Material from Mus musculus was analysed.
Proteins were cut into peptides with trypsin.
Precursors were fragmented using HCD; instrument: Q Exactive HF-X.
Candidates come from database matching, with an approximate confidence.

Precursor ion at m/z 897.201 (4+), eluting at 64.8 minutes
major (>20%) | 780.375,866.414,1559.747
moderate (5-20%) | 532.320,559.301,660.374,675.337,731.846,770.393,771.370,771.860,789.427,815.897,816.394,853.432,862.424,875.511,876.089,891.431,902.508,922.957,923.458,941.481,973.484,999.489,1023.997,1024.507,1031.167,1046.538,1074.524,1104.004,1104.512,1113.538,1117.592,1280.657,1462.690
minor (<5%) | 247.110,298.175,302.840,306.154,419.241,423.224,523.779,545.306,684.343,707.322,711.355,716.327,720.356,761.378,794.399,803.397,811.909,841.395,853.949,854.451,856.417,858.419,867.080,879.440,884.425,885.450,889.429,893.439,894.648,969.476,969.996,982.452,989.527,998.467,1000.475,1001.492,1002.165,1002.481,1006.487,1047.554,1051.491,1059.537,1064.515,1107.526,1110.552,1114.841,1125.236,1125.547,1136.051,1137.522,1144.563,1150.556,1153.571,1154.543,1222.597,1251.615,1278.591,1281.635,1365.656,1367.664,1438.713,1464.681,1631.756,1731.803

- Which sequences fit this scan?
  - PAHILQEISGAYSATTTITAPPSGGQQNGGEKFEK (99%)

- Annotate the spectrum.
  y3 423.22, y7 794.40, y12 1278.59, y13 1365.66, y14 1462.69, y14^2 731.85, y15 1559.75, y15^2 780.38, y16^2 815.90, y17 1731.80, y17^2 866.41, y18^2 922.96, y19^2 973.48, y20^2 1024.00, y21^2 1074.52, y23^2 1153.57, b3 306.15, b4 419.24, b5 532.32, b6 660.37, b7 789.43, b8 902.51, b9 989.53, b10 1046.54, b10^2 523.78, b11 1117.59, b11^2 559.30, b12 1280.66, b13 1367.66, b13^2 684.34, b14 1438.71, b15^2 770.39, y6-NH3 720.36, y8-NH3 891.43, y15-H2O^2 771.37, y15-NH3^2 771.86, y23-H2O^2 1144.56, b13-H2O^2 675.34, b14-NH3^2 711.36, b15-H2O^2 761.38, b16-H2O^2 811.91, b17-H2O^2 862.42, b19-NH3^2 970.00, y16^2 13C 816.39, y18^2 13C 923.46, y20^2 13C 1024.51

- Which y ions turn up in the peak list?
  y3, y7, y12, y13, y14, y15, y16, y17, y18, y19, y20, y21 and y23.

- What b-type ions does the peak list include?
  b3, b4, b5, b6, b7, b8, b9, b10, b11, b12, b13, b14 and b15.

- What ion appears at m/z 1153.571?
  m/z 1153.571, ion y23^2, the last 23 residues (SATTTITAPPSGGQQNGGEKFEK), charge 2+.

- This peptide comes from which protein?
  Stearoyl-CoA desaturase 2 (Scd2, P13011), residues 2 to 36.